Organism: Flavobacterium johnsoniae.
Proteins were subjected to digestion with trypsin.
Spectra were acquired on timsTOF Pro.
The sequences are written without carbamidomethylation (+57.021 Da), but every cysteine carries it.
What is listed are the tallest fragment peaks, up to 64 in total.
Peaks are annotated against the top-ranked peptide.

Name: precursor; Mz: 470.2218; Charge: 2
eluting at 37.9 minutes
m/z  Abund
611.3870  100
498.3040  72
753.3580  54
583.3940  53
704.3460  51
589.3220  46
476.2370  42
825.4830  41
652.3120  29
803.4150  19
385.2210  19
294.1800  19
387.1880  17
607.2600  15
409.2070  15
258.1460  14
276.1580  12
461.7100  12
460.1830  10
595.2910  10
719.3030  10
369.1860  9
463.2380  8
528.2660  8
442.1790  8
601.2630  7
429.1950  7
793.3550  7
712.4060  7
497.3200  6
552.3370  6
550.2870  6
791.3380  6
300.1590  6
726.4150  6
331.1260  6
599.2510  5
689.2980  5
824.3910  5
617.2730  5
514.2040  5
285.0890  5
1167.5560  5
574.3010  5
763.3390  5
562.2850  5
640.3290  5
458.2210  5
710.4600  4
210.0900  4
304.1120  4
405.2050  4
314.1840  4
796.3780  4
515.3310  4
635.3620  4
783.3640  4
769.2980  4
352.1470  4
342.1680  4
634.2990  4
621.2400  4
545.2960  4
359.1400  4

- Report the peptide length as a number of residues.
  It has 7 residues.

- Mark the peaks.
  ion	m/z
y6	753.36
y5	652.31
y2	294.18
y3	409.21
precursor-NH3(2+)	461.71
y4	595.29
y5-H2O	634.30

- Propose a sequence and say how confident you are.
  WTGWDFK
How sure: 98%